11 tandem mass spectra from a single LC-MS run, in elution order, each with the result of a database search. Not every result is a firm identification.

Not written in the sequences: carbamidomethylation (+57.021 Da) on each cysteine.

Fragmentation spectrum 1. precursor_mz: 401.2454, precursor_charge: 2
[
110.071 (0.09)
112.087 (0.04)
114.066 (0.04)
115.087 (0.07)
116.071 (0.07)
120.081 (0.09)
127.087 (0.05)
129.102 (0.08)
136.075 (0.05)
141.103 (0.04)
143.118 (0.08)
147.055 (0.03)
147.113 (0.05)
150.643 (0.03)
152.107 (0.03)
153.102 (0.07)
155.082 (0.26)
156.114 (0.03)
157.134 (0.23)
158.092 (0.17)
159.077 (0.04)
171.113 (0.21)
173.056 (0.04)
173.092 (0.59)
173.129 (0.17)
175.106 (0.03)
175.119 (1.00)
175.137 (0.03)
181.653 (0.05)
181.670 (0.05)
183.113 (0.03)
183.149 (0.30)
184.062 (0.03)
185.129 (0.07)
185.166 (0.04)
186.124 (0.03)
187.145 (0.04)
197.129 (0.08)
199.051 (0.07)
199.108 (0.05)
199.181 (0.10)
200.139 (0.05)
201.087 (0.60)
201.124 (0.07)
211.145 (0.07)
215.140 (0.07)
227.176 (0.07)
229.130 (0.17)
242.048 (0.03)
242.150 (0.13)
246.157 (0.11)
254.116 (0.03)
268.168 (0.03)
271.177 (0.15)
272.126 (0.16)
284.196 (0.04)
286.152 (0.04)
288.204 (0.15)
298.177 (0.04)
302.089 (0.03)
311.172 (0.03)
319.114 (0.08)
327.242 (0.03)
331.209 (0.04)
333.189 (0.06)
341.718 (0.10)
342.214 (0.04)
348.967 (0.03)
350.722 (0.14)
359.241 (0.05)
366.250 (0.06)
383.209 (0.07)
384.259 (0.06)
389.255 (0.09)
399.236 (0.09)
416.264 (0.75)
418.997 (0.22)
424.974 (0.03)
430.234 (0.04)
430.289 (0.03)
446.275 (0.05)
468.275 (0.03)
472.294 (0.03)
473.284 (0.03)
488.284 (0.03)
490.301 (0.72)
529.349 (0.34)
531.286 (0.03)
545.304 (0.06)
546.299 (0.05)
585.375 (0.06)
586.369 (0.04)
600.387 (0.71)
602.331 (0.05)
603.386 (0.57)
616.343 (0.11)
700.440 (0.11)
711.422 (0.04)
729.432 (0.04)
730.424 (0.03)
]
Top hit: TPLTTIR, 99%
Molecular formula: C35H64N10O11
Calculated mass: 800.4756 Da
Precursor error: +0.8 ppm
Intensity explained: 31%
Bond coverage: 6 of 6
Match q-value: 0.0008
Taxon: Mycobacterium tuberculosis
Peak identities: y1 (175.119); y2 (288.204); y3 (389.255); y4 (490.301); y5 (603.386); y6 (700.440); y6²⁺ (350.722); b2 (199.108); y1-NH3 (158.092); y2-NH3 (271.177); y4-H2O (472.294); y5-H2O (585.375); y6-H2O²⁺ (341.718); y6-NH3²⁺ (342.214); a2 (171.113); a3 (284.196); immonium R-NH3 (112.087)

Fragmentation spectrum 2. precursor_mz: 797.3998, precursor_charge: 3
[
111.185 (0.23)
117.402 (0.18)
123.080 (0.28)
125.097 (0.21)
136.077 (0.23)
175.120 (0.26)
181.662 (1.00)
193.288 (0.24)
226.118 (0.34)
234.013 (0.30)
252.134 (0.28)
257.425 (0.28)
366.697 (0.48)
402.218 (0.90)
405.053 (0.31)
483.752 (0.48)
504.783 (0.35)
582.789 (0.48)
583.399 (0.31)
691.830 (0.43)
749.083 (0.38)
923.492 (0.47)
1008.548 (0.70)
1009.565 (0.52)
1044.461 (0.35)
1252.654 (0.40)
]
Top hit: RPHIGGNAYSEAEPQTGIEVHK, 60% or another sequence or form, 40%
Peak identities: y9 (1008.548); y9²⁺ (504.783); b7²⁺ (366.697); b8²⁺ (402.218); b9²⁺ (483.752); b13²⁺ (691.830); b11-H2O²⁺ (582.789); immonium Y (136.077)

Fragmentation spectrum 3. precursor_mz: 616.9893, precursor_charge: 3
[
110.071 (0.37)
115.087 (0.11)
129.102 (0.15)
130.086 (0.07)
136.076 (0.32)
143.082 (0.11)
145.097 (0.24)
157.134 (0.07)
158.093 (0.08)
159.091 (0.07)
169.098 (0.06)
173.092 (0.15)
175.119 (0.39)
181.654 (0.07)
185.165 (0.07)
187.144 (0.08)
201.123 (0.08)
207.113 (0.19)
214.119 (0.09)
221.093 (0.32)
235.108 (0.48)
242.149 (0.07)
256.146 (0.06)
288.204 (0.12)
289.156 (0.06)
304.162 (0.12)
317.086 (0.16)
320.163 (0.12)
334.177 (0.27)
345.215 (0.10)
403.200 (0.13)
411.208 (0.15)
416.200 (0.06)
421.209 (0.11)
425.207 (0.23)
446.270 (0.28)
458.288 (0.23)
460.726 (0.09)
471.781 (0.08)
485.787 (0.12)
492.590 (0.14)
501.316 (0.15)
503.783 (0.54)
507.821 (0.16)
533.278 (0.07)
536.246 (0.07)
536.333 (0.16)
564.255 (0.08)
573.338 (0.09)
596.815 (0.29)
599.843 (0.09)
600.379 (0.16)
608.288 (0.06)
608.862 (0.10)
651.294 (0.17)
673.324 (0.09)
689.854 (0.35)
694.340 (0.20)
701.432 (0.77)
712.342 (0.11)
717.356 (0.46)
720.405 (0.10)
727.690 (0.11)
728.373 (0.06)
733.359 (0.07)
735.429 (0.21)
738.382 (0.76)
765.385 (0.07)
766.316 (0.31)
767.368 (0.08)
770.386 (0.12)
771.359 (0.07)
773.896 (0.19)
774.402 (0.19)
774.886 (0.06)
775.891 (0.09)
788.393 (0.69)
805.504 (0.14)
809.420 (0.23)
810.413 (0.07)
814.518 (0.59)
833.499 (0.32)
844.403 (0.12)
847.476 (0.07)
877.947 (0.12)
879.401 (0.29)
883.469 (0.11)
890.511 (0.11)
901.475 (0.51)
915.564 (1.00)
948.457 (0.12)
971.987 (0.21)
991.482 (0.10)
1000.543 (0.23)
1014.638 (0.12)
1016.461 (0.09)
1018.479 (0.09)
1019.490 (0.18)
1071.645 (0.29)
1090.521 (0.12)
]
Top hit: AARPPVAGLHLDSAACSR, 90%
Molecular formula: C77H129N27O24S
Calculated mass: 1847.9424 Da
Precursor error: +2.0 ppm
Intensity explained: 15%
Bond coverage: 8 of 17
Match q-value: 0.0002
Taxon: Mycobacterium tuberculosis
Peak identities: y1 (175.119); y5 (564.255); y6 (651.294); y7 (766.316); y8 (879.401); y9 (1016.461); y15²⁺ (775.891); b2 (143.082); b9 (833.499); b10²⁺ (485.787); b12²⁺ (599.843); y1-NH3 (158.093); a2 (115.087); a9 (805.504); immonium H (110.071)
Likely co-fragmented peptide: YGVTLTVRPTK/2 at m/z 617.86, with b2 (221.093); b3 (320.163); y3 (345.215); b4 (421.209); y4 (501.316); y6 (701.432); y7 (814.518); b8 (890.511); y8 (915.564); y9 (1014.638)

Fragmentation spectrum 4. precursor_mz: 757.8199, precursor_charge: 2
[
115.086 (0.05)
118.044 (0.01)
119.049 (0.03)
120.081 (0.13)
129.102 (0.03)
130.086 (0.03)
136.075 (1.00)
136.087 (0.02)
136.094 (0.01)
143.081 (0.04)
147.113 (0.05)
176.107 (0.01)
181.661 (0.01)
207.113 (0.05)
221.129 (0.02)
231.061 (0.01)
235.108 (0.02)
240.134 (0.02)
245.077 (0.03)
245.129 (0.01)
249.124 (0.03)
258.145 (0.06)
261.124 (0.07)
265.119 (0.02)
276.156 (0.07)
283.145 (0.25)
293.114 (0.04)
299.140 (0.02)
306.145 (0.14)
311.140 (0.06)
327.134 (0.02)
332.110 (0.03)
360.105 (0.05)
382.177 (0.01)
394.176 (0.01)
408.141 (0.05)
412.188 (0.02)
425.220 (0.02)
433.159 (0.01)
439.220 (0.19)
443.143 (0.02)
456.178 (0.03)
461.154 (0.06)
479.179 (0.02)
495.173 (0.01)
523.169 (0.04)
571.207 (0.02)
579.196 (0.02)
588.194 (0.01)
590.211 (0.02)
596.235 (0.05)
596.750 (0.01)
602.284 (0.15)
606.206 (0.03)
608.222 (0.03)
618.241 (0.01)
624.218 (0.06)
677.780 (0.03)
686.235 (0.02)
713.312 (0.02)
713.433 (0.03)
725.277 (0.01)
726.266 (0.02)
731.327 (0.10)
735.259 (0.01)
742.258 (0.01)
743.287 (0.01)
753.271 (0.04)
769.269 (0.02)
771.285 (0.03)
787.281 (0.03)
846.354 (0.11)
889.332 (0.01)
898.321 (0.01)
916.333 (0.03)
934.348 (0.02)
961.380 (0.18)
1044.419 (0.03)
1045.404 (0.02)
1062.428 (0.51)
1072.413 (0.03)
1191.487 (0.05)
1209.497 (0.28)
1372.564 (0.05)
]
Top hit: AAYFTDDEYYEK, 99%
Molecular formula: C70H91N13O25
Calculated mass: 1513.6249 Da
Precursor error: +0.2 ppm
Intensity explained: 83%
Bond coverage: 10 of 11
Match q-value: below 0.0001
Taxon: Mycobacterium tuberculosis
Peak identities: y1 (147.113); y2 (276.156); y3 (439.220); y4 (602.284); y5 (731.327); y6 (846.354); y7 (961.380); y8 (1062.428); y9 (1209.497); y10 (1372.564); b2 (143.081); b3 (306.145); y1-H2O (129.102); y1-NH3 (130.086); y2-H2O (258.145); y5-H2O (713.312); y8-H2O (1044.419); y8-NH3 (1045.404); y9-H2O (1191.487); y10-H2O²⁺ (677.780); a2 (115.086); int. AY-CO (207.113); int. FT-CO (221.129); int. DD (231.061); int. AY (235.108); int. DE (245.077); int. FT (249.124); int. EY-CO (265.119); int. YF-CO (283.145); int. EY (293.114); int. YY-CO (299.140); int. YF (311.140); int. YY (327.134); int. TDD (332.110); int. DDE (360.105); int. AYF (382.177); int. YFT-H2O (394.176); int. DEY (408.141); int. YFT (412.188); int. EYY (456.178); int. TDDE (461.154); int. FTDD (479.179); int. DDEY (523.169); int. DEYY (571.207); immonium F (120.081); immonium Y (136.075)

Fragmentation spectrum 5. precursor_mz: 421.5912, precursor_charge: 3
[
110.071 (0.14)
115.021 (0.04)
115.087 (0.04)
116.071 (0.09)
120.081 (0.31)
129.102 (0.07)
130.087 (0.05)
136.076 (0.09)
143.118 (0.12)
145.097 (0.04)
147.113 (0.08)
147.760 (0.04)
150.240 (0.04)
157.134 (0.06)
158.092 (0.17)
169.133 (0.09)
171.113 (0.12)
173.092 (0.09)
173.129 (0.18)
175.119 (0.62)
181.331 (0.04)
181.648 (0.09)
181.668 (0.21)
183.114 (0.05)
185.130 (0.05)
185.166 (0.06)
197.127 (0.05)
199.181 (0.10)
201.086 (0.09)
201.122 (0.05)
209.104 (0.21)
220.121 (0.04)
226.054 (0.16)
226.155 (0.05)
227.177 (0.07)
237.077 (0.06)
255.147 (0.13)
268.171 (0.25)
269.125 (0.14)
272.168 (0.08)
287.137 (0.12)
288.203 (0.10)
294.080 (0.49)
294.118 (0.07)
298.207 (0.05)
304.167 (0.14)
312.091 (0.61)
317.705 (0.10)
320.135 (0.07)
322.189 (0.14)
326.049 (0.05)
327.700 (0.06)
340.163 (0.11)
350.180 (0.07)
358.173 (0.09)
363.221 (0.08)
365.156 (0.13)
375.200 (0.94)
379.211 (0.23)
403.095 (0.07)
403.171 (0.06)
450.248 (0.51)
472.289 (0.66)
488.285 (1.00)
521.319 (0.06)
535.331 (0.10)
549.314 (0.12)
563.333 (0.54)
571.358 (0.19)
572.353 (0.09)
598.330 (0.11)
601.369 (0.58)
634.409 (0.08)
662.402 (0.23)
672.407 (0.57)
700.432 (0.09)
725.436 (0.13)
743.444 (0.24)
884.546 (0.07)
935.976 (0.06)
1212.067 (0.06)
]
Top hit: LQHALVLLAER, 99%
Molecular formula: C57H99N17O15
Calculated mass: 1261.7507 Da
Precursor error: +0.9 ppm
Intensity explained: 41%
Bond coverage: 8 of 10
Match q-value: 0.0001
Taxon: Mycobacterium tuberculosis
Peak identities: y1 (175.119); y2 (304.167); y3 (375.200); y4 (488.285); y5 (601.369); y6 (700.432); b3 (379.211); b4 (450.248); b5 (563.333); b6 (662.402); y1-NH3 (158.092); y2-NH3 (287.137); y3-NH3 (358.173); a6 (634.409); int. HAL (322.189); immonium H (110.071)

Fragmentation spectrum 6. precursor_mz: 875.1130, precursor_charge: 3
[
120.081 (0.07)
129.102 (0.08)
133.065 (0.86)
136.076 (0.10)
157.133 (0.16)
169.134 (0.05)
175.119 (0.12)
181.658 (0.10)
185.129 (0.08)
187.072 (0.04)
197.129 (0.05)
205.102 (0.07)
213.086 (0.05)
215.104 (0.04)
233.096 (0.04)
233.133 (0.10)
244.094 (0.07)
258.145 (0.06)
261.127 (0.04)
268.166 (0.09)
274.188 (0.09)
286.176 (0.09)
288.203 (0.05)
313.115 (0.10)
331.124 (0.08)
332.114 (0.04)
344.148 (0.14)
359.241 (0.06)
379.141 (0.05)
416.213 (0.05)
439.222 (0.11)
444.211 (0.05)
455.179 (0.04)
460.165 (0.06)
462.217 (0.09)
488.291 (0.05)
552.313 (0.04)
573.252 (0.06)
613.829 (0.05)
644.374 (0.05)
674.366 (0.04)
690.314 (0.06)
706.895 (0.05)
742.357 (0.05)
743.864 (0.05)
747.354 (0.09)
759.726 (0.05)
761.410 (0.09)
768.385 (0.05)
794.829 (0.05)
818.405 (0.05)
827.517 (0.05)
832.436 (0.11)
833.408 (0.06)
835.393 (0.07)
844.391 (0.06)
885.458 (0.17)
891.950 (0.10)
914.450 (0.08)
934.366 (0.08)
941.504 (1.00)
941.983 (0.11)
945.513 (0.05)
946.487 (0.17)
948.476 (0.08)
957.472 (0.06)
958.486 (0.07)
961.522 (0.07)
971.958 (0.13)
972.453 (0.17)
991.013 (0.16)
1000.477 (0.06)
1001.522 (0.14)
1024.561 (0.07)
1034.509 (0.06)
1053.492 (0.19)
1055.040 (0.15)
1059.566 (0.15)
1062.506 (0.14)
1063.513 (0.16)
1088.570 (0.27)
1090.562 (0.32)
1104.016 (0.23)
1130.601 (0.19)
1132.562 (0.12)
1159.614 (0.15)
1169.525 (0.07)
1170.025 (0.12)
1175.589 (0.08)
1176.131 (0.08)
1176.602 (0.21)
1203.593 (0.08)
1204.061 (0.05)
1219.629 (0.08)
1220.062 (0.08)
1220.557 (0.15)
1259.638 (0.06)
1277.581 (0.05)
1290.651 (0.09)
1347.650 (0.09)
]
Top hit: DASGIAQVVFRDPQDTEVLAQAHR, 90%
Molecular formula: C112H179N35O38
Calculated mass: 2622.3150 Da
Precursor error: +0.8 ppm
Intensity explained: 14%
Bond coverage: 10 of 23
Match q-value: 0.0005
Taxon: Mycobacterium tuberculosis
Peak identities: y1 (175.119); y9 (1024.561); y14²⁺ (818.405); y15²⁺ (891.950); y17²⁺ (991.013); y18²⁺ (1055.040); y19²⁺ (1090.562); b2 (187.072); b4 (331.124); b5 (444.211); b12 (1259.638); y12-NH3 (1347.650); b4-H2O (313.115); a5 (416.213); immonium F (120.081)

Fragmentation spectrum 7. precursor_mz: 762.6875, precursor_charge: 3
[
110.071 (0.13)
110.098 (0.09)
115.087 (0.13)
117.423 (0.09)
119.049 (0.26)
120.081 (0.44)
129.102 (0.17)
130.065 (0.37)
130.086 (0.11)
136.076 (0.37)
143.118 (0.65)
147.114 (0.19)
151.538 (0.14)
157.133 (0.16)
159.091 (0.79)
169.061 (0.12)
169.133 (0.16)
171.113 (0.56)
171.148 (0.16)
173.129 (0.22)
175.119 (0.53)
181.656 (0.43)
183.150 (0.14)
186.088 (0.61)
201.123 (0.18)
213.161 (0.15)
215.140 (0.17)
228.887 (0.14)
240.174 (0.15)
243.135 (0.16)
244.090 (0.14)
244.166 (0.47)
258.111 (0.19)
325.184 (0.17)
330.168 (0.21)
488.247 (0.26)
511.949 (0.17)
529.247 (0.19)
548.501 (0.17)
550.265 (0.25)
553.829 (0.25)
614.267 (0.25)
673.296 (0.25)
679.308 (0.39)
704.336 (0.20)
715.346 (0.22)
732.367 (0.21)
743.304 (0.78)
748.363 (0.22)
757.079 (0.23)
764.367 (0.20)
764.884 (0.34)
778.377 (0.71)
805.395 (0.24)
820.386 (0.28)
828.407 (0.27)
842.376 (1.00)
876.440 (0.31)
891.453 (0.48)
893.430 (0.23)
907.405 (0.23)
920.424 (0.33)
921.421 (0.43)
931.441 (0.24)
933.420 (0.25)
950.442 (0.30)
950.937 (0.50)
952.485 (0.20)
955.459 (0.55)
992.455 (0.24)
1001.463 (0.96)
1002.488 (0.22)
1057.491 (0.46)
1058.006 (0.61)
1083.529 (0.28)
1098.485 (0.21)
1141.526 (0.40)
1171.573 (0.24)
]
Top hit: ANISSPFGQNEWLVEEM[+15.9949]YR, 99%
Molecular formula: C101H148N26O33S
Calculated mass: 2285.0423 Da
Precursor error: -0.7 ppm
Intensity explained: 34%
Bond coverage: 9 of 18
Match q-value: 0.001
Taxon: Mycobacterium tuberculosis
Peak identities: y1 (175.119); y4 (614.267); y5 (743.304); y6 (842.376); y7 (955.459); y8 (1141.526); y14²⁺ (907.405); y15²⁺ (950.937); b2 (186.088); y4-CH4SO (550.265); y5-CH4SO (679.308); y6-CH4SO (778.377); b2-NH3 (169.061); int. PFGQNE (673.296); immonium F (120.081); immonium Y (136.076); immonium W (159.091)

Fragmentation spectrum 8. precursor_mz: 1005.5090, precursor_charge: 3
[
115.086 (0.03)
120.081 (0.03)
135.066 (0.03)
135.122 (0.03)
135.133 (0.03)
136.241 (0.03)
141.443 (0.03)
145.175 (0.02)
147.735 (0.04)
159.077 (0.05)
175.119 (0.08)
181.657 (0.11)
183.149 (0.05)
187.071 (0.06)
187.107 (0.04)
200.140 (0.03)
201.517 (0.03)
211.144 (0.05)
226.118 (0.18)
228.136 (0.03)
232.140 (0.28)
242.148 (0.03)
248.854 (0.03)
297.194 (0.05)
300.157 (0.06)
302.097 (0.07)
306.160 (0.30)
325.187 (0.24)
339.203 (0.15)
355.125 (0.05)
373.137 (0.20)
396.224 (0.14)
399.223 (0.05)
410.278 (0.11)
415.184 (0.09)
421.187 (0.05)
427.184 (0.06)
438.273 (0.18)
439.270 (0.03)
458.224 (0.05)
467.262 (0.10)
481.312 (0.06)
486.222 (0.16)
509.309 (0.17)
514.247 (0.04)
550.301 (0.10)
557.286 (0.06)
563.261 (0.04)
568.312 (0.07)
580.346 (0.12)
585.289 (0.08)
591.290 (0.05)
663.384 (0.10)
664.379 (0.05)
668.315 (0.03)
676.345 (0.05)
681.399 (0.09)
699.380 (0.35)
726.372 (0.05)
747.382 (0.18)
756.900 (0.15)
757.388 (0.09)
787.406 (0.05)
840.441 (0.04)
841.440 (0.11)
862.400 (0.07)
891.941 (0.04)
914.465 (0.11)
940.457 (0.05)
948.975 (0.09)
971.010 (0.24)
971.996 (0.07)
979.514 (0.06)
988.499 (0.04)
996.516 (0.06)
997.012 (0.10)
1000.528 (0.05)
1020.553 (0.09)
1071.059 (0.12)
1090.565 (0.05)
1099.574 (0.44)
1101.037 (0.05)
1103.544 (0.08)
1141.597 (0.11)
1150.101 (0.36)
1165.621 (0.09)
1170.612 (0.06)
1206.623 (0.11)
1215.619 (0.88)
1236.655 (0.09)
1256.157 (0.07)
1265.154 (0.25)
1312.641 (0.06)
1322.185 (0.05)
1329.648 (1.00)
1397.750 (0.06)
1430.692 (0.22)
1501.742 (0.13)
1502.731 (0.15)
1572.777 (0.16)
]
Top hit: ADADLVMTGTVLTVDDARPTAEAIAVADGR, 98%
Molecular formula: C126H212N36O47S
Calculated mass: 3013.5026 Da
Precursor error: +0.8 ppm
Intensity explained: 43%
Bond coverage: 14 of 29
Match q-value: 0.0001
Taxon: Mycobacterium tuberculosis
Peak identities: y1 (175.119); y2 (232.140); y12 (1170.612); y14 (1397.750); y14²⁺ (699.380); y15²⁺ (756.900); y18²⁺ (914.465); y19²⁺ (971.010); y21²⁺ (1071.059); y22²⁺ (1099.574); y23²⁺ (1150.101); y24²⁺ (1215.619); y25²⁺ (1265.154); b2 (187.071); b4 (373.137); b5 (486.222); b6 (585.289); b15 (1502.731); y22-H2O²⁺ (1090.565); y23-NH3²⁺ (1141.597); y24-H2O²⁺ (1206.623); y25-H2O²⁺ (1256.157); b4-H2O (355.125); a2 (159.077); a5 (458.224); int. ADL (300.157); int. DAD (302.097); int. ADLV (399.223); int. DADL (415.184)

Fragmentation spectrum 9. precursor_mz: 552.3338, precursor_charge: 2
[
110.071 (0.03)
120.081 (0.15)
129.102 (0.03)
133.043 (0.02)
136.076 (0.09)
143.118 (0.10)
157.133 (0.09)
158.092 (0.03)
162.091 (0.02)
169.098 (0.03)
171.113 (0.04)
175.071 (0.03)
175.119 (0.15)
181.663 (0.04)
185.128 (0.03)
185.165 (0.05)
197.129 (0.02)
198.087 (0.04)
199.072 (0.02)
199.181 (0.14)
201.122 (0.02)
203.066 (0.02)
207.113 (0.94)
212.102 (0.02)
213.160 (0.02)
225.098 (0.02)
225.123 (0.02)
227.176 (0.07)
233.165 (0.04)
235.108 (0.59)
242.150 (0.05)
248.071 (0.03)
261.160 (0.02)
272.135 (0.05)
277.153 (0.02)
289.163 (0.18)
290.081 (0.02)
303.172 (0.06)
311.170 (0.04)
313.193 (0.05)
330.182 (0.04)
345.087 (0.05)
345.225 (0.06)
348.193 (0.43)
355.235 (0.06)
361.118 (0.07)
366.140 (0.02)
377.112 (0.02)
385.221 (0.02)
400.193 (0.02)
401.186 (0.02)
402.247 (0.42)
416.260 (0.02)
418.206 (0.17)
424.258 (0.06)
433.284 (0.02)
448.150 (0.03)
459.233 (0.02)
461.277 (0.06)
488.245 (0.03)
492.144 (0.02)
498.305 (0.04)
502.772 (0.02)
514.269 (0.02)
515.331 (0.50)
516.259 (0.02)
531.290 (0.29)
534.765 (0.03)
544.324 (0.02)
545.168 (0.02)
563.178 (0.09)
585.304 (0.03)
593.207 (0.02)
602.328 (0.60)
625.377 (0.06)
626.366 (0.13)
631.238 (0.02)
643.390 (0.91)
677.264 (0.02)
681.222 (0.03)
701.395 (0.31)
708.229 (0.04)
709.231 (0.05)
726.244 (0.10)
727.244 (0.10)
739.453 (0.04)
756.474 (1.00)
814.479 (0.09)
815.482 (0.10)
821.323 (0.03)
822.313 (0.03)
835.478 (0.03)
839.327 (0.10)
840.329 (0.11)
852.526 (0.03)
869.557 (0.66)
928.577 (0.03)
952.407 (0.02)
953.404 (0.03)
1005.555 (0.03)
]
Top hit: SFLLQLGGIR, 99%
Molecular formula: C51H86N14O13
Calculated mass: 1102.6499 Da
Precursor error: +2.9 ppm
Intensity explained: 62%
Bond coverage: 7 of 9
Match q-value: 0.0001
Taxon: Mycobacterium tuberculosis
Peak identities: y1 (175.119); y3 (345.225); y4 (402.247); y5 (515.331); y6 (643.390); y7 (756.474); y8 (869.557); b2 (235.108); b3 (348.193); b4 (461.277); y1-NH3 (158.092); y4-NH3 (385.221); y5-NH3 (498.305); y6-NH3 (626.366); y7-NH3 (739.453); y8-NH3 (852.526); b3-H2O (330.182); a2 (207.113); a4 (433.284); int. LG-CO (143.118); int. LG (171.113); int. LL-CO (199.181); int. LL (227.176); int. FL-CO (233.165); int. LQ (242.150); int. FL (261.160); int. LLQ (355.235); immonium F (120.081)
Likely co-fragmented peptide: DSCEAYLLVALENR/3 at m/z 551.60, with b2 (203.066); y2 (289.163); y3 (418.206); y4 (531.290); b5 (563.178); y5 (602.328); y6 (701.395); b6 (726.244); y7 (814.479); b7 (839.327); b8 (952.407)

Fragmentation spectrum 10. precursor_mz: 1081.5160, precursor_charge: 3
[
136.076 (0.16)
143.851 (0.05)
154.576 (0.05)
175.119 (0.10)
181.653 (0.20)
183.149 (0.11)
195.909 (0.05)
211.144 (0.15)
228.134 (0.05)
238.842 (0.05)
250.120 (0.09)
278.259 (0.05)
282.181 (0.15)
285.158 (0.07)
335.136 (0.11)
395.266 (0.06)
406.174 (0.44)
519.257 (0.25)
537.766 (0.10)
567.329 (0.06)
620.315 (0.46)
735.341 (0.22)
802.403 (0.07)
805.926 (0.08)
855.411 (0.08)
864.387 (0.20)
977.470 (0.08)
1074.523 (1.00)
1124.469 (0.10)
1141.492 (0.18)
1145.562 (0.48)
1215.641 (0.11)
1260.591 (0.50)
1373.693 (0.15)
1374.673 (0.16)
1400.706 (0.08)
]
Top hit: NYQISQYDEPIAINGYLDAPLEDGTTWR, 90%
Molecular formula: C145H212N36O49
Calculated mass: 3241.5204 Da
Precursor error: +1.8 ppm
Intensity explained: 80%
Bond coverage: 11 of 27
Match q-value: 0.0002
Taxon: Mycobacterium tuberculosis
Peak identities: y1 (175.119); y5 (620.315); y6 (735.341); y7 (864.387); y8 (977.470); y9 (1074.523); y9²⁺ (537.766); y10 (1145.562); y11 (1260.591); b3 (406.174); b4 (519.257); b9 (1141.492); b9-NH3 (1124.469); a2 (250.120); int. PI-CO (183.149); int. PI (211.144); int. IN (228.134); int. PIA (282.181); int. ING (285.158); int. NGY (335.136); int. PIAI (395.266); immonium Y (136.076)

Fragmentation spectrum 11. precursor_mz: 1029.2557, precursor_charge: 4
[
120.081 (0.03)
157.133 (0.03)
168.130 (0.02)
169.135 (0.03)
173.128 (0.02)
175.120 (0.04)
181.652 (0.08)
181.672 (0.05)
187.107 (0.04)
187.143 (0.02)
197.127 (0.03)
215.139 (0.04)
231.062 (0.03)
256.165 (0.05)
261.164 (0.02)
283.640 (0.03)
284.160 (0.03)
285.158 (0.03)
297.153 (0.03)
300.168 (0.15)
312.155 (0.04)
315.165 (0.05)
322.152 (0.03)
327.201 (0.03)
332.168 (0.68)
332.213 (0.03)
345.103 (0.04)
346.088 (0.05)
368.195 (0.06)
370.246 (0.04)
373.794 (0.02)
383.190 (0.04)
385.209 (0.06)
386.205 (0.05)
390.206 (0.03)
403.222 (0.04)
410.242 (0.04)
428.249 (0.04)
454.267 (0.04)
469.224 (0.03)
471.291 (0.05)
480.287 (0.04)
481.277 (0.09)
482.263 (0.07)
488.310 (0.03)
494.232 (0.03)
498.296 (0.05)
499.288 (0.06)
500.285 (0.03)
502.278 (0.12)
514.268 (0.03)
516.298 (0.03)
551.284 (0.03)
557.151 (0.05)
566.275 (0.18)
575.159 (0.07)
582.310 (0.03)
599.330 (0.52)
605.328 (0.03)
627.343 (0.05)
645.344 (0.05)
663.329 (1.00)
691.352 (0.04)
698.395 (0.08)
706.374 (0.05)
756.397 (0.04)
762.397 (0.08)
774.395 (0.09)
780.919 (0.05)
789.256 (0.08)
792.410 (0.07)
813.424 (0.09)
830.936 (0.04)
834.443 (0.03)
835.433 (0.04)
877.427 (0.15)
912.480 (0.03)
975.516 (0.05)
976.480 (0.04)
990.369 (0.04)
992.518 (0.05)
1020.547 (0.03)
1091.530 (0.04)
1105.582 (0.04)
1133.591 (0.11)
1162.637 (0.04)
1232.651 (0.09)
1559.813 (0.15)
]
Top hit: LTSTLFEPVDAVSVPLHTNGATLSIGGDDDDVDVPPFM[+15.9949]R, 90%
Molecular formula: C180H281N45O63S
Calculated mass: 4112.9889 Da
Precursor error: +1.2 ppm
Intensity explained: 63%
Bond coverage: 13 of 38
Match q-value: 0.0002
Taxon: Mycobacterium tuberculosis
Peak identities: y1 (175.120); y2 (322.152); y3 (469.224); y4 (566.275); y4²⁺ (283.640); y5 (663.329); y5²⁺ (332.168); y6 (762.397); y7 (877.427); y8 (976.480); y9 (1091.530); b2 (215.139); b4 (403.222); b5 (516.298); b7 (792.410); y4-CH4SO (502.278); y5-CH4SO (599.330); y5-CH4SO²⁺ (300.168); y6-CH4SO (698.395); y7-CH4SO (813.424); b2-H2O (197.127); b3-H2O (284.160); b4-H2O (385.209); b5-H2O (498.296); b7-H2O (774.395); a2 (187.143); a5 (488.310); int. VS (187.107); int. DD (231.062); int. PVD (312.155); int. SIGG (315.165); int. GGDD (345.103); int. DDD (346.088); int. PVDA (383.190); int. PVDAV (482.263); immonium F (120.081)
Likely co-fragmented peptide: ALAAATPMVVWLQTASTQAK/2 at m/z 1029.56, with b3 (256.165); b4 (327.201); b6 (499.288); y6 (605.328); y7 (706.374); y10 (1133.591)

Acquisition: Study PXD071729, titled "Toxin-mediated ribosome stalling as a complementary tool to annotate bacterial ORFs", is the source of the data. Sample source (organism): Mycobacterium tuberculosis H37Rv. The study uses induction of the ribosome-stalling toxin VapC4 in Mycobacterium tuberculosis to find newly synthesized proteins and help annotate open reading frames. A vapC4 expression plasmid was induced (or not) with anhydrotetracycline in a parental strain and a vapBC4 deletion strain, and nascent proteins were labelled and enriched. The proteins had been digested by trypsin. Mass spectrometer used: Orbitrap Eclipse.